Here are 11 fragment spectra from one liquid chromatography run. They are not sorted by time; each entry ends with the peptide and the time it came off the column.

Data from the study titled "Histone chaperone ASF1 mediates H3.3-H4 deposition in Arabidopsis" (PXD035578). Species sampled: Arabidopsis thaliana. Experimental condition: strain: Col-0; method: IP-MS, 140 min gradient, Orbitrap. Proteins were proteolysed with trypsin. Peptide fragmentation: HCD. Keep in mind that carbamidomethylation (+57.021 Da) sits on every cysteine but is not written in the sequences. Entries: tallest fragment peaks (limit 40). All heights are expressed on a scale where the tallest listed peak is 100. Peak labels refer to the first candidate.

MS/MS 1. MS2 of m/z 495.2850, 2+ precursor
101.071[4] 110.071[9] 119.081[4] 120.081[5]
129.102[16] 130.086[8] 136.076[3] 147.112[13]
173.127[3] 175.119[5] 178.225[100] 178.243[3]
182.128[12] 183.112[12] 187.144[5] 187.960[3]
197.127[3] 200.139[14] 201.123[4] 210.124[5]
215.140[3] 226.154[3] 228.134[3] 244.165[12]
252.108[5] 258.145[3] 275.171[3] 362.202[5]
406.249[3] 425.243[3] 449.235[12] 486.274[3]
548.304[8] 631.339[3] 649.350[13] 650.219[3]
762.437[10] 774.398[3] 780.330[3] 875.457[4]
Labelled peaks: 147.11 (y1 +K); 275.17 (y2 +Q); 362.20 (y3 +S); 449.24 (y4 +S); 548.30 (y5 +V); 649.35 (y6 +T); 762.44 (y7 +L); 228.13 (b2 +QV); 129.10 (y1-H2O); 130.09 (y1-NH3); 258.15 (y2-NH3); 631.34 (y6-H2O); 210.12 (b2-H2O); 425.24 (b4-NH3); 101.07 (a1); 200.14 (a2); 486.27 (precursor-H2O++)
Ranking:
- QVLTVSSQK - 99%
Retention time: 19.2 min

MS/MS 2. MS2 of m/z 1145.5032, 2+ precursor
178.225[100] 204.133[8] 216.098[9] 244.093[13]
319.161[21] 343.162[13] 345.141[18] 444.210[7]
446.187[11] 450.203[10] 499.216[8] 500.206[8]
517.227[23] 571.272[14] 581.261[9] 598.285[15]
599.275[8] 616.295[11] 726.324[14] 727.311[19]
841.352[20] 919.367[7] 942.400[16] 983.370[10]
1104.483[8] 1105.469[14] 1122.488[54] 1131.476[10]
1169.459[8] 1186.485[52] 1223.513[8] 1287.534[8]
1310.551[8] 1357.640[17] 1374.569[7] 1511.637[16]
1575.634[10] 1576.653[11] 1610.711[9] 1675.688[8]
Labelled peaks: 204.13 (y2 +GK); 319.16 (y3 +N[Deamidated]); 450.20 (y4 +M); 727.31 (y7 +GGY); 841.35 (y8 +N); 942.40 (y9 +T); 1186.49 (y11 +PM[Oxidation]); 1287.53 (y12 +T); 1374.57 (y13 +S); 1575.63 (y15 +SN); 517.23 (b5); 616.30 (b6 +V); 1122.49 (y11-CH4SO); 1169.46 (y11-NH3); 1511.64 (y15-CH4SO); 1610.71 (y16-CH4SO); 499.22 (b5-H2O); 598.29 (b6-H2O); 599.28 (b6-NH3); 343.16 (internal NEV); 345.14 (internal TNE); 444.21 (internal TNEV); 446.19 (internal TTNE)
Ranking:
- ATTNEVVSNSTPM[Oxidation]TNGGYMN[Deamidated]GK - 95%
Retention time: 45.9 min

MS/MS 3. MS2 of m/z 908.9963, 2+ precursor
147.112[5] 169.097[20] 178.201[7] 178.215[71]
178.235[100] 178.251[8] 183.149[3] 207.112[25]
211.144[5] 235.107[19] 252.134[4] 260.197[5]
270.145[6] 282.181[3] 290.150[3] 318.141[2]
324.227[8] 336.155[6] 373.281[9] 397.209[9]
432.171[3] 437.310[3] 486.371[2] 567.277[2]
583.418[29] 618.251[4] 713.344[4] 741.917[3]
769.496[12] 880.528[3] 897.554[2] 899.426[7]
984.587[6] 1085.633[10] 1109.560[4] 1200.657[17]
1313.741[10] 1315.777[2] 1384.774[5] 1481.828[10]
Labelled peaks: 147.11 (y1 +K); 260.20 (y2 +L); 373.28 (y3 +L); 583.42 (y5 +PI); 769.50 (y6 +W); 897.55 (y7 +Q); 984.59 (y8 +S); 1085.63 (y9 +T); 1200.66 (y10 +D); 1313.74 (y11 +I); 1384.77 (y12 +A); 1481.83 (y13 +P); 235.11 (b2 +SF); 336.16 (b3 +T); 880.53 (y7-NH3); 318.14 (b3-H2O); 207.11 (a2); 252.13 (internal TPA-H2O); 270.15 (internal TPA); 282.18 (internal PAI); 324.23 (internal PIL); 397.21 (internal PAID); 432.17 (internal DTSQ); 437.31 (internal PILL)
Ranking:
- SFTPAIDTSQWPILLK - 99%
Retention time: 130.2 min

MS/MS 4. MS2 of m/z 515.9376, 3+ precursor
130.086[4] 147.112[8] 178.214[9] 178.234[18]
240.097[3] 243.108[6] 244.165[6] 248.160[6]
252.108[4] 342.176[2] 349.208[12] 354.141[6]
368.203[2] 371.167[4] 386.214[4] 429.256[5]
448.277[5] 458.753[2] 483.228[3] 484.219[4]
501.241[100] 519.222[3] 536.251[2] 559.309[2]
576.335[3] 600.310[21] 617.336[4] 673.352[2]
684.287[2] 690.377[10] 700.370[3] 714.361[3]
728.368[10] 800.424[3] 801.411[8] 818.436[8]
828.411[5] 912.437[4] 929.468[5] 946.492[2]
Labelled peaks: 147.11 (y1 +K); 248.16 (y2 +T); 349.21 (y3 +T); 448.28 (y4 +V); 576.34 (y5 +Q); 690.38 (y6 +N); 818.44 (y7 +Q); 946.49 (y8 +Q); 386.21 (b4); 501.24 (b5 +D); 600.31 (b6 +V); 728.37 (b7 +Q); 130.09 (y1-NH3); 559.31 (y5-NH3); 673.35 (y6-NH3); 800.42 (y7-H2O); 801.41 (y7-NH3); 929.47 (y8-NH3); 368.20 (b4-H2O); 483.23 (b5-H2O); 484.22 (b5-NH3); 700.37 (a7); 243.11 (internal QN); 342.18 (internal NQV); 371.17 (internal QQN)
Ranking:
- RAASDVQQNQVTTK - 99%
Retention time: 10.2 min

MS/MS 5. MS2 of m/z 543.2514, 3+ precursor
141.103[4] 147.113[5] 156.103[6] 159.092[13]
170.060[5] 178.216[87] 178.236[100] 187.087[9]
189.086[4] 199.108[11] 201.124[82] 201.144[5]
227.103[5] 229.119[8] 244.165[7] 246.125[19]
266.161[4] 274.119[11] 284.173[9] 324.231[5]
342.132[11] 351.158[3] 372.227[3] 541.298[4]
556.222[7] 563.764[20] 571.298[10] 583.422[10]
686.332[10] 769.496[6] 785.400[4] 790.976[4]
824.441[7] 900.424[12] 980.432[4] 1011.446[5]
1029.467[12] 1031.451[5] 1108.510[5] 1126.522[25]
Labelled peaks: 147.11 (y1 +K); 284.17 (y2 +H); 571.30 (y4 +WT); 686.33 (y5 +D); 785.40 (y6 +V); 900.42 (y7 +D); 1029.47 (y8 +E); 1126.52 (y9 +P); 563.76 (y9++); 229.12 (b2 +DI); 266.16 (y2-H2O); 1108.51 (y9-H2O); 201.12 (a2); 342.13 (internal PED); 159.09 (imm. W)
Ranking:
- DISWPEDVDWTHK - 99%
Retention time: 90.7 min

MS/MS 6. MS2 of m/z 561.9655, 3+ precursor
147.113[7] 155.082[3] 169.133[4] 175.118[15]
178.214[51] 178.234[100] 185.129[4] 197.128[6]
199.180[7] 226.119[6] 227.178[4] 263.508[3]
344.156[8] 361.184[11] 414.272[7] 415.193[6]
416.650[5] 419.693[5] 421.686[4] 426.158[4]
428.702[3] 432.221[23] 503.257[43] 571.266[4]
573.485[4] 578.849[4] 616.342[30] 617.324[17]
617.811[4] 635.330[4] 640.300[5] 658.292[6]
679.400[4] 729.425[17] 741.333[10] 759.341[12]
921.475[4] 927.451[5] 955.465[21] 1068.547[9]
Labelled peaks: 175.12 (y1 +R); 361.18 (y3 +GE); 432.22 (y4 +A); 503.26 (y5 +A); 616.34 (y6 +L); 729.43 (y7 +L); 571.27 (b5); 658.29 (b6 +S); 759.34 (b7 +T); 428.70 (b8++ +P); 955.47 (b9 +V); 1068.55 (b10 +L); 344.16 (y3-NH3); 415.19 (y4-NH3); 741.33 (b7-H2O); 419.69 (b8-H2O++); 169.13 (internal PV-CO); 185.13 (internal LA); 197.13 (internal PV)
Ranking:
- GFQTHSTPVLLAAGER - 99%
Retention time: 58.9 min

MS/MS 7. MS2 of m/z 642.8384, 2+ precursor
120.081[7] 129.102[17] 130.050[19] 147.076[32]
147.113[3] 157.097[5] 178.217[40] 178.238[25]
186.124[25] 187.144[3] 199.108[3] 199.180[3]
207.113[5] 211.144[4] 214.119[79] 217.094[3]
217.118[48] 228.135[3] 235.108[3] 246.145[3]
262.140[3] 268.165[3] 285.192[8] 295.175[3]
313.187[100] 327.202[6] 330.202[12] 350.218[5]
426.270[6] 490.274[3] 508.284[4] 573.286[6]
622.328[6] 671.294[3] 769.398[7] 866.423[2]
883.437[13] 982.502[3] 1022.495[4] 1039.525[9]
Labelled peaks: 147.08 (y1 +Q); 246.15 (y2 +V); 350.22 (b3 +LVH); 508.28 (b5 +SA); 622.33 (b6 +N); 769.40 (b7 +F); 883.44 (b8 +N); 982.50 (b9 +V); 1039.53 (b10 +G); 130.05 (y1-NH3); 228.14 (y2-H2O); 490.27 (b5-H2O); 866.42 (b8-NH3); 1022.50 (b10-NH3); 120.08 (imm. F)
Ranking:
- LVHSANFNVGVQ - 99%
Retention time: 54.5 min

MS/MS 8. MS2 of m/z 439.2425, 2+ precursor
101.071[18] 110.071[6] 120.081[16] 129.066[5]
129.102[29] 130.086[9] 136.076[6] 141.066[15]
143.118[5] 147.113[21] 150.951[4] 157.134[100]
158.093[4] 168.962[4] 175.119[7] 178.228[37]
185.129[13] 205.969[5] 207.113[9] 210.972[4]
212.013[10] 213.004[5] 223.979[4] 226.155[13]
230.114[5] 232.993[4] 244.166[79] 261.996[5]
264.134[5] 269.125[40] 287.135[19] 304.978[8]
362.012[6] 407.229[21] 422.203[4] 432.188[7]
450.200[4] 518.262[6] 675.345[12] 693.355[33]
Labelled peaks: 147.11 (y1 +K); 244.17 (y2 +P); 407.23 (y3 +Y); 693.36 (y6 +GTQ); 185.13 (b2 +AL); 129.10 (y1-H2O); 130.09 (y1-NH3); 226.16 (y2-H2O); 518.26 (y4-NH3); 675.35 (y6-H2O); 157.13 (a2); 230.11 (internal TQ); 269.13 (internal GTQ-H2O); 287.14 (internal GTQ); 450.20 (internal GTQY); 101.07 (imm. Q); 136.08 (imm. Y)
Ranking:
- ALGTQYPK - 98%
Retention time: 22.0 min

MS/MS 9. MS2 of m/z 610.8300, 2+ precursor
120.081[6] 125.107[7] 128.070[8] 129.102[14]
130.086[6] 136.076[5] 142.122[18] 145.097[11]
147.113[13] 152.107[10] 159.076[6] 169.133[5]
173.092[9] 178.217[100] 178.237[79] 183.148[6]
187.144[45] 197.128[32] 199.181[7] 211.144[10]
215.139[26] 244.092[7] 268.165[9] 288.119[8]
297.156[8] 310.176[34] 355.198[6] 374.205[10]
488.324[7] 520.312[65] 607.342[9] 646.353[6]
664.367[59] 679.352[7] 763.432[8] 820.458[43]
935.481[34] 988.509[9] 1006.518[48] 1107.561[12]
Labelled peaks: 147.11 (y1 +K); 310.18 (y2 +Y); 520.31 (y4 +PI); 607.34 (y5 +S); 664.37 (y6 +G); 763.43 (y7 +V); 820.46 (y8 +G); 935.48 (y9 +N[Deamidated]); 1006.52 (y10 +A); 1107.56 (y11 +T); 215.14 (b2 +LT); 129.10 (y1-H2O); 130.09 (y1-NH3); 646.35 (y6-H2O); 988.51 (y10-H2O); 197.13 (b2-H2O); 268.17 (b3-H2O); 187.14 (a2); 145.10 (internal TA-CO); 173.09 (internal TA); 183.15 (internal PI-CO); 211.14 (internal PI); 244.09 (internal AN[Deamidated]G); 288.12 (internal TAN[Deamidated]); 355.20 (internal GSPI); 374.21 (internal PIY); 136.08 (imm. Y)
Ranking:
- LTAN[Deamidated]GVGSPIYK - 99%
Retention time: 52.4 min

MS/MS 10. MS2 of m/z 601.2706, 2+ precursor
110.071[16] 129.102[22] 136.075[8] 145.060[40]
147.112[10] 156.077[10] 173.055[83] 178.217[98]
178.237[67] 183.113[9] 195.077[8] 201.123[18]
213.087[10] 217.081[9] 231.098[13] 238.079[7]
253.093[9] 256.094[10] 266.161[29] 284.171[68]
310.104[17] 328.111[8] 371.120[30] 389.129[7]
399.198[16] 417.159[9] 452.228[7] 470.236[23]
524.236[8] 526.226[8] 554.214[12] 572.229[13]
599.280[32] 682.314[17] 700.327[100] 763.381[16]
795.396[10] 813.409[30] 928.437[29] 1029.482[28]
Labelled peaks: 147.11 (y1 +K); 284.17 (y2 +H); 399.20 (y3 +D); 470.24 (y4 +A); 599.28 (y5 +E); 700.33 (y6 +T); 813.41 (y7 +I); 928.44 (y8 +D); 1029.48 (y9 +T); 173.06 (b1 +[Carbamyl]-E); 389.13 (b3 +TD); 129.10 (y1-H2O); 266.16 (y2-H2O); 452.23 (y4-H2O); 682.31 (y6-H2O); 795.40 (y7-H2O); 256.09 (b2-H2O); 371.12 (b3-H2O); 145.06 (a1); 213.09 (internal TE-H2O); 217.08 (internal TD); 231.10 (internal TE); 253.09 (internal DH); 417.16 (internal TEAD); 110.07 (imm. H)
Ranking:
- [Carbamyl]-ETDITEADHK - 90%
Retention time: 25.2 min

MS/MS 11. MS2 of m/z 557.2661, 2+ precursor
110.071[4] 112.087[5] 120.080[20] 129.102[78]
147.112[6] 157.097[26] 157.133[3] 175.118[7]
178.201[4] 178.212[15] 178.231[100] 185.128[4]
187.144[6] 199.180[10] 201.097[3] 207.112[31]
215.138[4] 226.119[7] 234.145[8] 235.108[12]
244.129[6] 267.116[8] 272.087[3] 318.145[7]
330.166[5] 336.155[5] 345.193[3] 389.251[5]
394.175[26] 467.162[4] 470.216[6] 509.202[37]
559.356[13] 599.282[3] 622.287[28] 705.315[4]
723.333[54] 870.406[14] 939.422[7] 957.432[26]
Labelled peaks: 147.11 (y1 +K); 234.15 (y2 +S); 394.18 (y3 +C); 509.20 (y4 +D); 622.29 (y5 +I); 723.33 (y6 +T); 870.41 (y7 +F); 957.43 (y8 +S); 157.10 (b2 +GV); 244.13 (b3 +S); 939.42 (y8-H2O); 470.22 (y8-H2O++); 226.12 (b3-H2O); 129.10 (a2); 187.14 (internal TI-CO); 207.11 (internal SF-CO); 215.14 (internal TI); 235.11 (internal SF); 318.15 (internal SFT-H2O); 330.17 (internal TID); 336.16 (internal SFT); 120.08 (imm. F)
Ranking:
- GVSFTIDCSK - 99%
Retention time: 53.8 min